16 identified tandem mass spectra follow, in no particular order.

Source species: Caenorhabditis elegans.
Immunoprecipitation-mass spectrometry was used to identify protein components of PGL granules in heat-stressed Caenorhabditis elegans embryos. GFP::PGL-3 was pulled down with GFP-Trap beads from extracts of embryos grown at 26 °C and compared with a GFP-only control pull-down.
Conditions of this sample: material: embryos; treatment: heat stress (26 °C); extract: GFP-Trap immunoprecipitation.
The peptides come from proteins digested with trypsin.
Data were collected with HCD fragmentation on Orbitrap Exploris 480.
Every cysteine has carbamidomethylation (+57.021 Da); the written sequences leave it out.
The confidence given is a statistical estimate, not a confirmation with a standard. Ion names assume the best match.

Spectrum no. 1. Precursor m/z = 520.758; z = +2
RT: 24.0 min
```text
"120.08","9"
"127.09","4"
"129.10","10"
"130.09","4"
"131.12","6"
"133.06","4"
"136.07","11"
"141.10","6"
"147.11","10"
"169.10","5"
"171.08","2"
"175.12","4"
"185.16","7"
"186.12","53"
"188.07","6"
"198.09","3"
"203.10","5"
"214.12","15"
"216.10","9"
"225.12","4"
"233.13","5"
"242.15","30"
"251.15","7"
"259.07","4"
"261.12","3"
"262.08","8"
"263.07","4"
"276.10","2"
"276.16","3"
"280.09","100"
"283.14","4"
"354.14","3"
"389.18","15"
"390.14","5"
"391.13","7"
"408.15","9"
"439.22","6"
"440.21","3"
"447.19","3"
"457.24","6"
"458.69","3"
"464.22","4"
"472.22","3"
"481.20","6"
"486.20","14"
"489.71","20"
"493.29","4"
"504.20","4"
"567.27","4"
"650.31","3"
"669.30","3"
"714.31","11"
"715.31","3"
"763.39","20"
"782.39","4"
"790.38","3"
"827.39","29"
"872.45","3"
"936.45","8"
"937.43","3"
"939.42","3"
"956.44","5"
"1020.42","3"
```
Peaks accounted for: a2 (186.12); y6 (827.39); y6-CH4SO (763.39); internal LM[Oxidation]Q (389.18); b2 (214.12); imm(Y) (136.07); y5 (714.31); y1-H2O (129.10); y1 (147.11); y3 (439.22); y1-NH3 (130.09); y4 (567.27); y2 (276.16); y5-CH4SO (650.31)
Likeliest peptide: NVLM[Oxidation]QYEK (confidence 99%)
Elemental formula: C45H73N11O15S
Backbone bonds with an ion: 6 of 7
Residues whose order the peaks leave open: N1-V2

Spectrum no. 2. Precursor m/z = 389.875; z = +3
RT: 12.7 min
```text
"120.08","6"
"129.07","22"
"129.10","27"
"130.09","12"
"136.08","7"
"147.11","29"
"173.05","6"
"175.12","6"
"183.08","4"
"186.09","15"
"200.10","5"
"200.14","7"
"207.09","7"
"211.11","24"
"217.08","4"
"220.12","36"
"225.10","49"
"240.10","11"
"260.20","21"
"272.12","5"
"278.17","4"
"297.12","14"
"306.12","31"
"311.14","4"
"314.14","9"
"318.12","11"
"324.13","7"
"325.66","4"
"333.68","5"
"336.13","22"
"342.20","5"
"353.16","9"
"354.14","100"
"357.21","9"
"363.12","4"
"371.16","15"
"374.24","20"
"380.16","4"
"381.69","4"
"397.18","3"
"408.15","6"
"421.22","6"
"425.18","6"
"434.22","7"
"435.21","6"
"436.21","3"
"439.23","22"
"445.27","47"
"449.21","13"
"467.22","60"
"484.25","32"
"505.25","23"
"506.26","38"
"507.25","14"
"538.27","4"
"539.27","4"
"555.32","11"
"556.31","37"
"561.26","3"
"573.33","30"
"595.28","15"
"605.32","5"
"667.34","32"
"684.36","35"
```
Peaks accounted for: b3 (354.14); b4 (467.22); b2 (225.10); y4 (445.27); y5-NH3 (556.31); y6-NH3 (684.36); y5 (573.33); y1 (147.11); y1-H2O (129.10); b3-H2O (336.13); a4 (439.23); y2 (260.20); y3 (374.24); b5 (595.28); internal AN (186.09); b4-H2O (449.21); y1-NH3 (130.09); y3-NH3 (357.21); internal QAN (314.14); b2-H2O (207.09); internal QA (200.10); internal SE (217.08)
Likeliest peptide: HSEIQQANLK (confidence 99%)
Elemental formula: C49H82N16O17
Backbone bonds with an ion: 8 of 9
Residues whose order the peaks leave open: H1-S2

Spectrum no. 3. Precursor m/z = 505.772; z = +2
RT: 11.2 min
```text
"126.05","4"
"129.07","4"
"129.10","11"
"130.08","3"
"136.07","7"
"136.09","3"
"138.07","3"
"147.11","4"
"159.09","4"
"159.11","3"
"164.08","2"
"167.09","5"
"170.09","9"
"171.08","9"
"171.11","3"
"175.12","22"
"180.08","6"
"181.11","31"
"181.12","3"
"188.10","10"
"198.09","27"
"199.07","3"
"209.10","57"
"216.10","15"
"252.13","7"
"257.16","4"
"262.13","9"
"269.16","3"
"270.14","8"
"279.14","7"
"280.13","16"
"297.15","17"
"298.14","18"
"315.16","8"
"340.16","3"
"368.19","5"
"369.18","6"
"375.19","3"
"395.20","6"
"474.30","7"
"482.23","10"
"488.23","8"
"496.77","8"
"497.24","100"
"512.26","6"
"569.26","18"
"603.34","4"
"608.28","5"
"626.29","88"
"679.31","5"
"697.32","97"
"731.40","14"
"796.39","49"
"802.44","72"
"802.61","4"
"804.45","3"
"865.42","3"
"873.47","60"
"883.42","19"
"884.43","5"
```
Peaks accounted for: y7 (802.44); y8 (873.47); b2 (209.10); a2 (181.11); y1 (175.12); y6 (731.40); b3-H2O (262.13); p-H2O²⁺ (496.77); y4 (474.30); b7²⁺ (369.18); y2-NH3 (257.16); y5 (603.34)
Likeliest peptide: HAAQESIVR (confidence 99%)
Elemental formula: C42H71N15O14
Backbone bonds with an ion: 7 of 8
Residues whose order the peaks leave open: S6-I7

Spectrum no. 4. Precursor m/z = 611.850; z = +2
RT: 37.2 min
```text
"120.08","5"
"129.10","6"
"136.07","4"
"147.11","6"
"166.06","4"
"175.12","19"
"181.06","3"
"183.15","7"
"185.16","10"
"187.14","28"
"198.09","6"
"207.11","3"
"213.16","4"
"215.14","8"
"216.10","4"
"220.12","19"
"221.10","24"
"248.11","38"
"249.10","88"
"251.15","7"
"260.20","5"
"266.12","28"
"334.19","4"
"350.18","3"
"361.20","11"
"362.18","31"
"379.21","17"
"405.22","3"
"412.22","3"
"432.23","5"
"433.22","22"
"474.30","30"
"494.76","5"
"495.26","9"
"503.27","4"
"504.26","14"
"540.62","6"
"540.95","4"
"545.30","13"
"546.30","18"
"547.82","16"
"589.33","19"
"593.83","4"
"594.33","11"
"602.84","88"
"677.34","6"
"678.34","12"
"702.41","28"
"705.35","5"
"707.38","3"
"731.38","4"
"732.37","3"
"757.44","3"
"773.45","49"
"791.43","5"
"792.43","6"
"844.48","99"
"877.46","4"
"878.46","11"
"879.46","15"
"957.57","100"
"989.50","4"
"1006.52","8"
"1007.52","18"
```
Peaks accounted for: y9 (957.57); y8 (844.48); b2-NH3 (249.10); p-H2O²⁺ (602.84); y7 (773.45); b2-H2O (248.11); b3-NH3 (362.18); y4 (474.30); y6 (702.41); b2 (266.12); b4-NH3 (433.22); y5 (589.33); y1 (175.12); b3 (379.21); y10²⁺ (547.82); b5-NH3 (504.26); b3-H2O (361.20); internal LV-CO (185.16); internal HL (251.15); b4-H2O (432.23); b5-H2O (503.27); b7-H2O (731.38); internal LV (213.16); b7-NH3 (732.37)
Likeliest peptide: QHLAALDSLVR (confidence 99%)
Elemental formula: C53H91N17O16
Backbone bonds with an ion: 8 of 10
Residues whose order the peaks leave open: S8-V10

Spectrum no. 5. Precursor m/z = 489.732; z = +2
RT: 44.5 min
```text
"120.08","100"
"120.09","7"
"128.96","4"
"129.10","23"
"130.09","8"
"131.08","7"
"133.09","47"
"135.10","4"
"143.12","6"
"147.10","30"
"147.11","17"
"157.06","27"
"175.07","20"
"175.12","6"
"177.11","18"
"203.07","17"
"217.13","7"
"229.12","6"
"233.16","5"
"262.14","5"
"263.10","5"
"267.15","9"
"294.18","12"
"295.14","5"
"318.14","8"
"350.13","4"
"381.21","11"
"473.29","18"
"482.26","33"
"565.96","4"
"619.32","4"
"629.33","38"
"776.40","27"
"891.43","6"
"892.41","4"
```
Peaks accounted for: imm(F) (120.08); y5 (629.33); y4 (482.26); y6 (776.40); y1-H2O (129.10); a2 (175.07); b2 (203.07); y1 (147.11); y2 (294.18); y3 (381.21); internal FF-CO (267.15); y1-NH3 (130.09); y7 (891.43); internal FF (295.14); internal DF (263.10)
Likeliest peptide: SDFFTSFK (confidence 99%)
Elemental formula: C47H63N9O14
Backbone bonds with an ion: 7 of 7
Residues whose order the peaks leave open: none

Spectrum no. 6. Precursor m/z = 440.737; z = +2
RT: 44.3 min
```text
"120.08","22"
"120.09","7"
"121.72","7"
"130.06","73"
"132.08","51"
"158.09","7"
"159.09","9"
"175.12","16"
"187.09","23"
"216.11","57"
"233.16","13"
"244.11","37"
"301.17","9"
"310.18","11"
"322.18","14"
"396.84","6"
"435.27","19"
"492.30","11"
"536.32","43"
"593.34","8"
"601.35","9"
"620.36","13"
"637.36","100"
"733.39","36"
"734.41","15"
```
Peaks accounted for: y5 (637.36); a2 (216.11); y4 (536.32); b2 (244.11); imm(F) (120.08); y3 (435.27); y1 (175.12); y2 (322.18); y5-H2O²⁺ (310.18); imm(W) (159.09); y1-NH3 (158.09)
Likeliest peptide: GWTTIFR (confidence 99%)
Elemental formula: C42H61N11O10
Backbone bonds with an ion: 5 of 6
Residues whose order the peaks leave open: G1-W2

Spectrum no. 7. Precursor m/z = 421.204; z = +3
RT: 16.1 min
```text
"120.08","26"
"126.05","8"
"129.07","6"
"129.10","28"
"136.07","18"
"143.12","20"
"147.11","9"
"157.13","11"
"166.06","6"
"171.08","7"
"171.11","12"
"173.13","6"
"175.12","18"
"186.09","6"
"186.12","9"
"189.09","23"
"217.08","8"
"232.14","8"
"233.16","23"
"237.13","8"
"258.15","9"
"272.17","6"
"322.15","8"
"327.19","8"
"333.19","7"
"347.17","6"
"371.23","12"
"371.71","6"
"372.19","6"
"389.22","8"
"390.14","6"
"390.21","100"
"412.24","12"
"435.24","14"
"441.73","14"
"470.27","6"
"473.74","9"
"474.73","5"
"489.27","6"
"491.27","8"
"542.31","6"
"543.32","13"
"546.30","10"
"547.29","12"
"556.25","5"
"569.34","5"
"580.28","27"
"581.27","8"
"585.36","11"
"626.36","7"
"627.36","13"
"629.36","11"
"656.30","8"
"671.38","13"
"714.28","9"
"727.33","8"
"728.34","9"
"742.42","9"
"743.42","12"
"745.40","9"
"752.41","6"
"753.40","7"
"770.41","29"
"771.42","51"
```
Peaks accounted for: a2 (189.09); y1 (175.12); y3 (435.24); y7-CH4SO²⁺ (441.73); y2-CH4SO (258.15); y7²⁺ (473.74); y6-CH4SO (745.40); b6 (714.28); b2 (217.08); y2 (322.15)
Likeliest peptide: SEVHM[Oxidation]NLIM[Oxidation]R (confidence 90%)
Elemental formula: C51H88N16O17S2
Backbone bonds with an ion: 6 of 9
Residues whose order the peaks leave open: S1-E2, H4-N6

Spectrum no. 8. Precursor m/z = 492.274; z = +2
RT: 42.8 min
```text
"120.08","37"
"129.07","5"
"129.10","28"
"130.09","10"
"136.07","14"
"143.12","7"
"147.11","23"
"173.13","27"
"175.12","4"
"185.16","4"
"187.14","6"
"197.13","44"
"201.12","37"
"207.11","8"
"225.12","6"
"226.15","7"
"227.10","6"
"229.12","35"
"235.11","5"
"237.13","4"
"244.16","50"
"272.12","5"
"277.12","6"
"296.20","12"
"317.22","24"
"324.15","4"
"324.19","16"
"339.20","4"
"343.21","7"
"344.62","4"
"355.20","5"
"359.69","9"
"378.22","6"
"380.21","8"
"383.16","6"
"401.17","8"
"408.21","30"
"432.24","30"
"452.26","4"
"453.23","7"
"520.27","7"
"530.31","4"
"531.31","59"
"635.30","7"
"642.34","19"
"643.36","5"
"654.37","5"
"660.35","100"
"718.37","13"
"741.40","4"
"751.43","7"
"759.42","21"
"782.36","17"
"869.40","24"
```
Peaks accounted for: y6 (660.35); y5 (531.31); a2 (197.13); internal VE-CO (201.12); internal VE (229.12); y4 (432.24); y1-H2O (129.10); y3 (317.22); y1 (147.11); y7 (759.42); y6-H2O (642.34); b3 (324.19); a3 (296.20); y1-NH3 (130.09); y7²⁺ (380.21); b2-H2O (207.11); internal EVDG (401.17); b4 (453.23); b2 (225.12); internal VDG (272.12); y7-H2O (741.40)
Likeliest peptide: [Gln->pyro-Glu]-QIVEVDGIK (confidence 99%)
Elemental formula: C44H74N10O15
Backbone bonds with an ion: 6 of 8
Residues whose order the peaks leave open: Q1-I2, G7-I8

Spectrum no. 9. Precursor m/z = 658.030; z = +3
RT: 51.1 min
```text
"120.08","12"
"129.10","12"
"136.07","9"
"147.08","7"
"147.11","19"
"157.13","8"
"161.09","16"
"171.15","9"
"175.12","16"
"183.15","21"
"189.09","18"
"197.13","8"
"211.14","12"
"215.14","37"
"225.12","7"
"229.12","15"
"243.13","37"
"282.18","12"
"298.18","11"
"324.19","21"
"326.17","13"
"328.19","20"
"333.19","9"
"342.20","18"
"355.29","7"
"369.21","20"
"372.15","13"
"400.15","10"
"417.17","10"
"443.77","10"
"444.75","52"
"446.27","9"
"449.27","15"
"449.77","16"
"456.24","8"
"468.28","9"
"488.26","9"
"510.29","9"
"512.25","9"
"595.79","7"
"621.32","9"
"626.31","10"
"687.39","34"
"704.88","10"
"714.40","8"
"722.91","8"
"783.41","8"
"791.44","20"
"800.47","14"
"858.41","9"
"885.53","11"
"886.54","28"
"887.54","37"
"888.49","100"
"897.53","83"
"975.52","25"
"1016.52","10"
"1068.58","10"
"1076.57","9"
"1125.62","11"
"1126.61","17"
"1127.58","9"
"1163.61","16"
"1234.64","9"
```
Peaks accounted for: y8 (888.49); y8²⁺ (444.75); b2 (243.13); a2 (215.14); y9 (975.52); b3-H2O (324.19); y7 (791.44); internal SPIA (369.21); y1 (147.11); b3 (342.20); y11 (1163.61); y1-H2O (129.10); imm(F) (120.08); internal PIA (282.18); internal SPI (298.18); y12 (1234.64); y9²⁺ (488.26); b5-H2O (510.29); y10 (1076.57); y5 (621.32); b2-H2O (225.12)
Likeliest peptide: ELVVSPIASTSPGLQQFAK (confidence 99%)
Elemental formula: C89H146N22O28
Backbone bonds with an ion: 10 of 18
Residues whose order the peaks leave open: E1-L2, V4-I7, G13-L14, Q15-A18

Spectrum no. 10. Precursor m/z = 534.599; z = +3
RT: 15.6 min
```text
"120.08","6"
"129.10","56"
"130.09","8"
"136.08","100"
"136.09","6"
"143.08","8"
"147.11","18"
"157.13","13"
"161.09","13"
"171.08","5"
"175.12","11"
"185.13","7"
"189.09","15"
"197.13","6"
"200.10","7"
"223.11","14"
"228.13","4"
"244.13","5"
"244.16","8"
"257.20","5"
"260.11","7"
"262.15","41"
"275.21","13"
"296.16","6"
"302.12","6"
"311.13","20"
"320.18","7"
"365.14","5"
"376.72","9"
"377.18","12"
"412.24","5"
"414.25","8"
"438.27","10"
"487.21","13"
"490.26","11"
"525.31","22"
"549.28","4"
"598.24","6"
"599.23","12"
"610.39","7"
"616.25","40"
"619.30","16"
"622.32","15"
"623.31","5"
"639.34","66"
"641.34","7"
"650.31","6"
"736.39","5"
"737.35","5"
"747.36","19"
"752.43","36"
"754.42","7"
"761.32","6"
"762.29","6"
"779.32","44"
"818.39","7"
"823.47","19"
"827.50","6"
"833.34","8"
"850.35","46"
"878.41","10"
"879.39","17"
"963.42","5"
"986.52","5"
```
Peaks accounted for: imm(Y) (136.08); y5 (639.34); y1-H2O (129.10); b7 (850.35); b6 (779.32); b5 (616.25); y6 (752.43); y4 (525.31); y7 (823.47); y1 (147.11); y5-NH3 (622.32); y2 (275.21); b4 (487.21); internal AI-CO (157.13); b5-NH3 (599.23); y3 (438.27); y6²⁺ (376.72); b7-NH3 (833.34); y1-NH3 (130.09); y5²⁺ (320.18); internal AI (185.13); b6-H2O (761.32); b6-NH3 (762.29); b5-H2O (598.24); b2 (244.13); y7²⁺ (412.24); y12²⁺ (737.35); y8 (986.52); internal NSY (365.14); y2-H2O (257.20); y9-H2O²⁺ (549.28); internal IN (228.13)
Likeliest peptide: KDQDEYAINSYKK (confidence 99%)
Elemental formula: C70H108N18O25
Backbone bonds with an ion: 11 of 12
Residues whose order the peaks leave open: Q3-D4

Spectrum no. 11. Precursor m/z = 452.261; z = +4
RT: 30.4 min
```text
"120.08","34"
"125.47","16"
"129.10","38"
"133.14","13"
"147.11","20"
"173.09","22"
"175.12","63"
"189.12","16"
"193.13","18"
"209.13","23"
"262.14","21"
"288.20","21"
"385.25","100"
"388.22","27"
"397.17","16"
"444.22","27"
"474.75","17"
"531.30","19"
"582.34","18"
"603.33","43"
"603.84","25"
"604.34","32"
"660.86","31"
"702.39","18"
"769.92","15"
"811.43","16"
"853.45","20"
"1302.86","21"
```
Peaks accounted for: y3 (385.25); y1 (175.12); b12²⁺ 13C (604.34); b13²⁺ (660.86); b12²⁺ (603.84); b2-NH3 (209.13); internal AT (173.09); y2 (288.20); y10-H2O²⁺ (531.30); y3²⁺ (193.13); y5-H2O (582.34); y9-H2O²⁺ (474.75); y8-H2O (811.43)
Likeliest peptide: KPTSISLIHGATNTPIR (confidence 90%)
Elemental formula: C79H136N24O24
Backbone bonds with an ion: 5 of 16
Residues whose order the peaks leave open: K1-T12

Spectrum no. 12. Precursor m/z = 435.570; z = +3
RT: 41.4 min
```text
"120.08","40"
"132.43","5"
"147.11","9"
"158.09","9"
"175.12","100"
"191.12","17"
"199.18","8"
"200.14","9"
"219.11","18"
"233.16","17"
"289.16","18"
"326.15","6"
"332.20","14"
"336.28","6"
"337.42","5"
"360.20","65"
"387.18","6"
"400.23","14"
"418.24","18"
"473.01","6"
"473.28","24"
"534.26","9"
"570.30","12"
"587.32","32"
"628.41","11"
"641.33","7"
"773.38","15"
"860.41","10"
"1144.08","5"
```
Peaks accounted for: y1 (175.12); y3 (360.20); imm(F) (120.08); y5 (587.32); y4 (473.28); b2 (219.11); y2 (289.16); a2 (191.12); b3 (332.20); y5-NH3 (570.30); y8 (860.41); y1-NH3 (158.09); y6-NH3 (641.33)
Likeliest peptide: FAIIDSANIANR (confidence 99%)
Elemental formula: C57H93N17O18
Backbone bonds with an ion: 8 of 11
Residues whose order the peaks leave open: F1-A2, D5-A7

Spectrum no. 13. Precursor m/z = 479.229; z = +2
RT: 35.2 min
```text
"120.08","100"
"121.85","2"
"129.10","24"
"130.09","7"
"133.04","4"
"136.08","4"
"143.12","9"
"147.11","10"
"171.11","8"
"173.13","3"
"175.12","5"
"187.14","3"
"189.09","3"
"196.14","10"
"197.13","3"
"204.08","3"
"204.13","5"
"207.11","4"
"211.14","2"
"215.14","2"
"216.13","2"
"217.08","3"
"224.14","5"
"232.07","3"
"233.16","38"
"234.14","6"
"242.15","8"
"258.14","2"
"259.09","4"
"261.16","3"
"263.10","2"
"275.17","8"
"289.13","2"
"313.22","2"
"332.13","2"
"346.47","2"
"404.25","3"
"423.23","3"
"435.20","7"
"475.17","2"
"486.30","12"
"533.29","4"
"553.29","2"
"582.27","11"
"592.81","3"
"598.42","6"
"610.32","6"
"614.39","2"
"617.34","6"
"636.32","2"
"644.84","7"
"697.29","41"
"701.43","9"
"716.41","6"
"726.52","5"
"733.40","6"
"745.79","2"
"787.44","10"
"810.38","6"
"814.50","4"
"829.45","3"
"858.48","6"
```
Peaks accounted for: imm(F) (120.08); y6 (697.29); a2 (233.16); y1-H2O (129.10); y5 (582.27); y1 (147.11); y3 (275.17); y4 (435.20); y1-NH3 (130.09); y7 (810.38); y2 (204.13); imm(C(cam)) (133.04); b2 (261.16); internal CA-CO (204.08); internal CA (232.07); internal DF (263.10); y3-NH3 (258.14)
Likeliest peptide: FIDFCAGK (confidence 99%)
Elemental formula: C44H64N10O12S
Backbone bonds with an ion: 7 of 7
Residues whose order the peaks leave open: none

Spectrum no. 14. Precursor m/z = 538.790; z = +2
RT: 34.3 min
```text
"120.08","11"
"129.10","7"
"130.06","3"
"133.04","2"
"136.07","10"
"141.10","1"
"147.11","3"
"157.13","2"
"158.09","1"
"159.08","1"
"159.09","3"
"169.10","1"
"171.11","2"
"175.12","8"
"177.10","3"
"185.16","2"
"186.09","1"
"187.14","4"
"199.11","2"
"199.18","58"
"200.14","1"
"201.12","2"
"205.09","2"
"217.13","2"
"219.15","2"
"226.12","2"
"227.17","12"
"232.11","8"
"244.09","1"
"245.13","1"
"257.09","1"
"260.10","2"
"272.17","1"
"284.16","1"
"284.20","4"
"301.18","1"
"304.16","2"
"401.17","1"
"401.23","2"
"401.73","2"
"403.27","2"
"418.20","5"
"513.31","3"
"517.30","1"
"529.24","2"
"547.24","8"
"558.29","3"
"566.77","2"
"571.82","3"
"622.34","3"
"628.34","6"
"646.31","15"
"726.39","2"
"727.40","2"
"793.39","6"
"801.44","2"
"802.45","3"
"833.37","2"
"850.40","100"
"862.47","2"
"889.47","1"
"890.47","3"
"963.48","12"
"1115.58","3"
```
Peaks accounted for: y7 (850.40); a2 (199.18); y5 (646.31); b2 (227.17); y8 (963.48); imm(F) (120.08); y4 (547.24); y1 (175.12); y6 (793.39); y3 (418.20); internal GF-CO (177.10); y7-NH3 (833.37); internal GF (205.09); y2 (304.16); y4-H2O (529.24); internal IG (171.11); internal EN (244.09); y1-NH3 (158.09); y3-NH3 (401.17)
Likeliest peptide: IIGFVENER (confidence 99%)
Elemental formula: C48H77N13O15
Backbone bonds with an ion: 8 of 8
Residues whose order the peaks leave open: none

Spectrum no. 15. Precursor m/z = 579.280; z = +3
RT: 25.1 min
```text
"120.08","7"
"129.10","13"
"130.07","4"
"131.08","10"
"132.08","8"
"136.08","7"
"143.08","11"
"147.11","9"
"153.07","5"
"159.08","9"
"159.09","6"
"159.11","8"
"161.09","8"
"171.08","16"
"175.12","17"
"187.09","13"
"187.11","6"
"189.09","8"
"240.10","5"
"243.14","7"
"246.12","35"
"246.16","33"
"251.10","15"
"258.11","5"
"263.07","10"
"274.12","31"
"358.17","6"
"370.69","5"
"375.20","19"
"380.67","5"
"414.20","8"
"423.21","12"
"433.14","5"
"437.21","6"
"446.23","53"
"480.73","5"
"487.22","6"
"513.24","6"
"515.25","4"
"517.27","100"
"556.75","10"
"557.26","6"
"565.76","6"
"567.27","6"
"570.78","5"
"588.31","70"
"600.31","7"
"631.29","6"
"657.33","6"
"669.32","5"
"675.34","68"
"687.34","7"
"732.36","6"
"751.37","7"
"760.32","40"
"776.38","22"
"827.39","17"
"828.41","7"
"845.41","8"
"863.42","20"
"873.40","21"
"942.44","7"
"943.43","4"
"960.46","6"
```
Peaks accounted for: y5 (517.27); y6 (588.31); y7 (675.34); y4 (446.23); b6 (760.32); a2 (246.12); y2 (246.16); b2 (274.12); y8 (776.38); b7 (873.40); y9 (863.42); y3 (375.20); y1 (175.12); internal ST-H2O (171.08); y9-H2O²⁺ (423.21); internal AA (143.08); internal SA-CO (131.08); internal SA (159.08); internal ST-CO (161.09); internal ST (189.09); y9-H2O (845.41); internal NK (243.14); y3-NH3 (358.17); imm(W) (159.09); b5 (631.29); b7²⁺ (437.21); b10-H2O²⁺ (565.76); y7-H2O (657.33); internal NKDE (487.22); b6²⁺ (380.67); b8²⁺ (480.73)
Likeliest peptide: SWNKDELSTSAAAEAR (confidence 99%)
Elemental formula: C72H114N22O28
Backbone bonds with an ion: 12 of 15
Residues whose order the peaks leave open: S1-W2, N3-D5

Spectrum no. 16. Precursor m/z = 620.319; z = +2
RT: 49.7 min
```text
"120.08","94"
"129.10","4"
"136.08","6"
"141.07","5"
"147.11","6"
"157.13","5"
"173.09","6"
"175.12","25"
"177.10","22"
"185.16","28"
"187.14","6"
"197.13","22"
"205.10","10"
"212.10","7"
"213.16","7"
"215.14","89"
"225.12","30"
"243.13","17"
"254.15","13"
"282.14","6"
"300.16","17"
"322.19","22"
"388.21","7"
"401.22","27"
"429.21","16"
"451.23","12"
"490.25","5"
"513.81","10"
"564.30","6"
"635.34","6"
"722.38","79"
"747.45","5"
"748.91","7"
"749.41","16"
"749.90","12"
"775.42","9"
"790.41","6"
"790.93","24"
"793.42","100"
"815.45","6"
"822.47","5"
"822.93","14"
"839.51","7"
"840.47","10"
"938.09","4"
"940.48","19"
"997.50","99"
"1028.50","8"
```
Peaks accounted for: y7 (793.42); y9 (997.50); imm(F) (120.08); a2 (215.14); y6 (722.38); b2-H2O (225.12); y1 (175.12); y2 (322.19); internal GF-CO (177.10); y8 (940.48); b2 (243.13); b3 (300.16); b4-H2O (429.21); y3 (451.23); internal GF (205.10); y7-H2O²⁺ (388.21); internal AT (173.09); b3-H2O (282.14); y4 (564.30); y9-H2O²⁺ (490.25)
Likeliest peptide: ELGFATGIEFR (confidence 99%)
Elemental formula: C57H86N14O17
Backbone bonds with an ion: 8 of 10
Residues whose order the peaks leave open: E1-L2, T6-G7